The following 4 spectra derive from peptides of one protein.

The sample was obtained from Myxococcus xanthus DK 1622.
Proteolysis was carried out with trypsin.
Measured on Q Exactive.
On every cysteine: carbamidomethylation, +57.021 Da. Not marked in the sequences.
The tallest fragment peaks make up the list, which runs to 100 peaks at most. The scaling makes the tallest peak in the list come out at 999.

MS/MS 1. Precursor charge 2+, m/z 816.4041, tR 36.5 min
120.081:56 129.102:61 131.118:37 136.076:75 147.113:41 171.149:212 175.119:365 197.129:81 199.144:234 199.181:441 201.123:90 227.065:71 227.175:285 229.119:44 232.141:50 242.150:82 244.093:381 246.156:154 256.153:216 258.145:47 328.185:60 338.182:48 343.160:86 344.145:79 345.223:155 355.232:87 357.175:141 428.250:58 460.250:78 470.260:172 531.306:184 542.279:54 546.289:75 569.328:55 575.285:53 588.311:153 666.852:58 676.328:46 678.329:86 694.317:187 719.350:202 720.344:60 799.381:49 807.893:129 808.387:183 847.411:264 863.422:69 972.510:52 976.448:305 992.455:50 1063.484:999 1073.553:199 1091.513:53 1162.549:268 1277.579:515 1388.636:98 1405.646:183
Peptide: LLQDVSEQMQDVAR
Certainty: 0.99
Other candidates: none in contention
Annotation:
- y1, 175.119
- a2, 199.181
- b2, 227.175
- int. LQ, 242.150
- int. QD, 244.093
- y2, 246.156
- int. QDV, 343.160
- y3, 345.223
- b3, 355.232
- int. LQD, 357.175
- y4, 460.250
- b4, 470.260
- b5, 569.328
- y5, 588.311
- y12-18(2+), 694.317
- y6, 719.350
- precursor-17(2+), 807.893
- y7, 847.411
- y8, 976.448
- y9, 1063.484
- y10, 1162.549
- y11, 1277.579
- y12, 1405.646

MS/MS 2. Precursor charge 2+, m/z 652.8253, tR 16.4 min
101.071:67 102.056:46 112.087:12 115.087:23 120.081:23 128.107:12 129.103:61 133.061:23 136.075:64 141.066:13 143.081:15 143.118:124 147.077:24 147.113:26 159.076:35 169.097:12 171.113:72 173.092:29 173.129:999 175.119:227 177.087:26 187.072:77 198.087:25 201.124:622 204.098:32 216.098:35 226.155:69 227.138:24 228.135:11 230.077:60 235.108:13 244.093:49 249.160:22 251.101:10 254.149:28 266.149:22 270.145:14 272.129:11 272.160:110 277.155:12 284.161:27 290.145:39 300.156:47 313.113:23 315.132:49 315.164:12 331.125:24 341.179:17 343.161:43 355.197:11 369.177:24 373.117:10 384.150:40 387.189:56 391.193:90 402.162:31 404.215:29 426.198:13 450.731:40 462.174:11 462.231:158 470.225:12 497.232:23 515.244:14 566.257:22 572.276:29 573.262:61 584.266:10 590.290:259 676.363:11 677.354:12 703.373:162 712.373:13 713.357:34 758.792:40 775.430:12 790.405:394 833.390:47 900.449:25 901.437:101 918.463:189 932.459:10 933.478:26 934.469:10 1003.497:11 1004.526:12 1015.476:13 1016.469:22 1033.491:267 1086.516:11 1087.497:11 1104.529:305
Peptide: SLADQSIQATDR
Certainty: 0.99
Other candidates: none in contention
Annotation:
- immonium Q, 101.071
- immonium R-17, 112.087
- int. AD-28, 159.076
- int. AT, 173.092
- a2, 173.129
- y1, 175.119
- int. AD, 187.072
- int. QS-18, 198.087
- b2, 201.124
- int. QS, 216.098
- int. DQ, 244.093
- b3-18, 254.149
- b3, 272.160
- y2, 290.145
- int. LAD, 300.156
- int. DQS-18, 313.113
- int. ADQ, 315.132
- int. DQS, 331.125
- b4-18, 369.177
- b4, 387.189
- y3, 391.193
- int. ADQS, 402.162
- y8-18(2+), 450.731
- y4, 462.231
- b5-18, 497.232
- b5, 515.244
- y5-18, 572.276
- y5-17, 573.262
- b6-18, 584.266
- y5, 590.290
- y6, 703.373
- y7, 790.405
- y8-18, 900.449
- y8-17, 901.437
- y8, 918.463
- y9-18, 1015.476
- y9-17, 1016.469
- y9, 1033.491
- y10-18, 1086.516
- y10-17, 1087.497
- y10, 1104.529

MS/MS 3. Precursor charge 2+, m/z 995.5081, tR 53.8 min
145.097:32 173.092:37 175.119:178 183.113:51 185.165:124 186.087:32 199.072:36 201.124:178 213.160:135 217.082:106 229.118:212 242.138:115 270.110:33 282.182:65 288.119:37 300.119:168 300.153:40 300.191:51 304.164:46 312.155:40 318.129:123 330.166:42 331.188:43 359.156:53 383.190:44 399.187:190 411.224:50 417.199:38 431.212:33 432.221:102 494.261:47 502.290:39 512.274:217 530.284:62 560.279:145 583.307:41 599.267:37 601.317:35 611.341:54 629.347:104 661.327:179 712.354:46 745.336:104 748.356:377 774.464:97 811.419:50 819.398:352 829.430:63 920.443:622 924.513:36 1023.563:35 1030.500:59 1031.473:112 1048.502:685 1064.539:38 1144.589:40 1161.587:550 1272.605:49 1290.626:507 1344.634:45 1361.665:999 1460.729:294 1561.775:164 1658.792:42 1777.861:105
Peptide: VLSETVAELQTASTQQER
Certainty: 0.99
Other candidates: none in contention
Annotation:
- int. TA-28, 145.097
- int. TA, 173.092
- y1, 175.119
- int. LS-18, 183.113
- a2, 185.165
- int. SE-18, 199.072
- int. LS, 201.124
- b2, 213.160
- int. SE, 217.082
- b3-18, 282.182
- int. SET-18, 300.119
- int. VAE, 300.153
- b3, 300.191
- y2, 304.164
- int. LSE-18, 312.155
- int. SET, 318.129
- int. LSE, 330.166
- b4-18, 411.224
- int. SETV, 417.199
- int. LSET, 431.212
- y3, 432.221
- a5, 502.290
- b5-18, 512.274
- b5, 530.284
- y4, 560.279
- b6-18, 611.341
- b6, 629.347
- y5, 661.327
- y6, 748.356
- b8-18, 811.419
- y7, 819.398
- b8, 829.430
- y8, 920.443
- b9-18, 924.513
- y9-18, 1030.500
- y9-17, 1031.473
- y9, 1048.502
- y10, 1161.587
- y11-18, 1272.605
- y11, 1290.626
- y12-17, 1344.634
- y12, 1361.665
- y13, 1460.729
- y14, 1561.775
- y16, 1777.861

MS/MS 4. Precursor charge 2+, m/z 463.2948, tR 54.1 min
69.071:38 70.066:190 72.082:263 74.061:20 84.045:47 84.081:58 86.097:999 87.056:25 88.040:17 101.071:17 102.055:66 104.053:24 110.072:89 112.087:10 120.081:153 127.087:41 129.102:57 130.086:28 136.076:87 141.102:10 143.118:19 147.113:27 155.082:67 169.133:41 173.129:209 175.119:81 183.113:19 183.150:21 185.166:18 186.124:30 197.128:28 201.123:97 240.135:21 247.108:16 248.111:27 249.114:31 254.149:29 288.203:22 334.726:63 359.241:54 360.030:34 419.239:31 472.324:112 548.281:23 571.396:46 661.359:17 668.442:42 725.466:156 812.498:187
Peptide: ISGPVLALR
Certainty: 0.99
Other candidates: none in contention
Annotation:
- immonium P, 70.066
- immonium V, 72.082
- immonium L/I, 86.097
- immonium R-17, 112.087
- int. GP-28, 127.087
- int. GP, 155.082
- int. PV-28, 169.133
- a2, 173.129
- y1, 175.119
- b2-18, 183.113
- int. PV, 197.128
- b2, 201.123
- b3-18, 240.135
- int. GPV, 254.149
- y2, 288.203
- y6(2+), 334.726
- y3, 359.241
- y4, 472.324
- y5, 571.396
- y6, 668.442
- y7, 725.466
- y8, 812.498

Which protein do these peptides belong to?
Methyl-accepting chemotaxis protein (MXAN_0878, Q1DDY4).

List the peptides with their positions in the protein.
ISGPVLALR (302-310), VLSETVAELQTASTQQER (362-379), SLADQSIQATDR (505-516), LLQDVSEQMQDVAR (614-627).

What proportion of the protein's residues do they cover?
8% coverage, from 53 of 631 residues.